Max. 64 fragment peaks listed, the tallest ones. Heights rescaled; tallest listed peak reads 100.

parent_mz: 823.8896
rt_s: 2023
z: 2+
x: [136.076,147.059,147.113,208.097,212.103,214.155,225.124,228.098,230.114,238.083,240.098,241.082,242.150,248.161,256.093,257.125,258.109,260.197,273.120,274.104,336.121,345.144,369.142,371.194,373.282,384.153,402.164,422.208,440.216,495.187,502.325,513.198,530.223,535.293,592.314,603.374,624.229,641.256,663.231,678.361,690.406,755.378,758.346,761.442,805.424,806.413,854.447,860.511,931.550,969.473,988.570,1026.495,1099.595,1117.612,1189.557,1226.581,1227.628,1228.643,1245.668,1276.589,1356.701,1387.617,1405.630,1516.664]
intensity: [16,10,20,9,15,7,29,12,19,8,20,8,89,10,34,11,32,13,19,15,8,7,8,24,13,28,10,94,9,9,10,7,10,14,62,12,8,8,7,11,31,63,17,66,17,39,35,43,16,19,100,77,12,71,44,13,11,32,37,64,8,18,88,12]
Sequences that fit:
  IQESYGDVYGIC(+71.04)TK (confidence 90%)
Monoisotopic mass: 1645.7658 Da; Share of listed intensity explained: 53%; Bonds covered: 12 of 13; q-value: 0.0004; Protein: Plasma membrane calcium-transporting ATPase 1 (ATP2B1, P20020); Taxon: Homo sapiens
Matched peaks:
Imm-Y 136.08
y1 147.11
a2 214.16
b2-NH3 225.12
QE-CO internal 230.11
QE-H2O internal 240.10
b2 242.15
y2 248.16
QE internal 258.11
YGD internal 336.12
QES internal 345.14
b3 371.19
y3 422.21
b4-H2O 440.22
y4 535.29
y5 592.31
y6 755.38
y13-H2O 2+ 758.35
y7 854.45
y8 969.47
y9 1026.50
y10 1189.56
y11 1276.59
y12-H2O 1387.62
y12 1405.63
y13-NH3 1516.66

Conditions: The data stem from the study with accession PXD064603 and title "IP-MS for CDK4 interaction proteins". Sample: Homo sapiens. Flag immunoprecipitation-mass spectrometry was used to find proteins that interact with CDK4, seeking deubiquitinases that control CDK4 stability. HEK-293T cells were transfected with Flag-tagged CDK4 or an empty Flag vector and the anti-Flag pull-downs were compared. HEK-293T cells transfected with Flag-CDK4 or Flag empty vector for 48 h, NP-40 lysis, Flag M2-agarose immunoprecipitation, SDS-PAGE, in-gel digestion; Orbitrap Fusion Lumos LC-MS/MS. Recorded for this sample: strain: HEK-293T; material: cells; genotype: Flag empty vector; treatment: anti-Flag immunoprecipitation; time: 48 h after transfection; extract: Flag M2-agarose pull-down, SDS-PAGE. Proteins were subjected to digestion with trypsin. Which instrument and fragmentation? Orbitrap Fusion Lumos and HCD.